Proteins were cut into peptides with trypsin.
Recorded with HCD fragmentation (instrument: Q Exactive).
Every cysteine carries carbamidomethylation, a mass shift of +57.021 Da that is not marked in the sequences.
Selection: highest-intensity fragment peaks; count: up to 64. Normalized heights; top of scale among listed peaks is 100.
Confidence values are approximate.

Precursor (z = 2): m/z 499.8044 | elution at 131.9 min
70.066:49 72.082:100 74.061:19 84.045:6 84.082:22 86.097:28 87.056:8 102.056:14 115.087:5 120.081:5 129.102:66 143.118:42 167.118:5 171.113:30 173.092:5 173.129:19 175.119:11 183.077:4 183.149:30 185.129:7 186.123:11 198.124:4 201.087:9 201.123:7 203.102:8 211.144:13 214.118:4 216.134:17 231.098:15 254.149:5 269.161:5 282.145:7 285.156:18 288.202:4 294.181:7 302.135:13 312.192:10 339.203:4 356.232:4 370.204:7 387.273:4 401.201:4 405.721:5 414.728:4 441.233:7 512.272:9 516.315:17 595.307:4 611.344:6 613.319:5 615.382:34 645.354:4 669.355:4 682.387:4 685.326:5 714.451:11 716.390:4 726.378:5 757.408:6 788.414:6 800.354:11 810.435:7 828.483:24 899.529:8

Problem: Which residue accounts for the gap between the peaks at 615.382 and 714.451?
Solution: The separation is 99.069, consistent with valine (V) at residue mass 99.068.

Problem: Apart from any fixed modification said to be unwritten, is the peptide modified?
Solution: No, none to report.

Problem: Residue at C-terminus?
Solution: Residue: arginine (R).

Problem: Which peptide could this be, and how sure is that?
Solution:
1. VANVVEVLR, probability 99%

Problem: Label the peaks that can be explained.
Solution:
immonium V: 72.082
immonium E-H2O: 84.045
immonium L/I: 86.097
immonium N: 87.056
immonium E: 102.056
a2+: 143.118
b2+: 171.113
y1+: 175.119
b3+: 285.156
y2+: 288.202
y3+: 387.273
y4+: 516.315
b6-NH3+: 595.307
y5+: 615.382
y6+: 714.451
y8+: 899.529

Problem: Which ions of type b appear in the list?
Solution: b2 and b3.

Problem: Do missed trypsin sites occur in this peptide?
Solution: No.